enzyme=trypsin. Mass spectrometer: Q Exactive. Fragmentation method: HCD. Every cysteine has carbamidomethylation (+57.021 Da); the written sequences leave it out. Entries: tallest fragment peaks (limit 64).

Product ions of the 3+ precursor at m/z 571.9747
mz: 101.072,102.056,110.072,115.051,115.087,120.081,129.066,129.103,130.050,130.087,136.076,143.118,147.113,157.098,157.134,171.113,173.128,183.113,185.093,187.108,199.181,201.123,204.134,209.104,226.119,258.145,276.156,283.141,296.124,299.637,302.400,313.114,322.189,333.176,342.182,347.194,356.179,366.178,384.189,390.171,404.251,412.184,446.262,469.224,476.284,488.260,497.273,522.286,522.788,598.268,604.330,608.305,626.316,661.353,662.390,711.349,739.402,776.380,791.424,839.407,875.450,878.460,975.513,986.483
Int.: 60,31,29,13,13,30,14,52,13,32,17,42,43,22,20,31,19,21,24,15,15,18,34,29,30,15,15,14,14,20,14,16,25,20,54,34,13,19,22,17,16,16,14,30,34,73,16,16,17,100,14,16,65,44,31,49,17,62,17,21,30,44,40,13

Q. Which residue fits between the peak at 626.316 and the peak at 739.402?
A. The difference is 113.086, which corresponds to leucine or isoleucine (L/I), residue mass 113.084.

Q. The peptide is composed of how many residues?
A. Length: 15 residues.

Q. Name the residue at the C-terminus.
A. K, lysine.

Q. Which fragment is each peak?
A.
- 101.07: immonium Q
- 102.06: immonium E
- 129.10: y1-H2O
- 130.09: y1-NH3
- 147.11: y1
- 226.12: b2
- 283.14: b3
- 366.18: b4-H2O
- 384.19: b4
- 476.28: y3
- 488.26: y8 2+
- 497.27: b5
- 608.31: b6-H2O
- 626.32: b6
- 662.39: y5
- 739.40: b7
- 791.42: y6
- 878.46: y7
- 975.51: y8

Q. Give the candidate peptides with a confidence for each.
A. PQGTLEIPSESVK(gg)SK (confident, 99%)

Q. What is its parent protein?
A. Centrosomal protein of 152 kDa (CEP152, O94986), residues 1595 to 1609.

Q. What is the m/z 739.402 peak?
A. m/z 739.402 is b7: the first 7 residues (PQGTLEI), charge 1+.

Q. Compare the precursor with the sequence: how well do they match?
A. Against the calculated m/z of 571.9721, the error is +4.5 ppm.

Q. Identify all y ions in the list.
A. y1, y3, y5, y6, y7 and y8.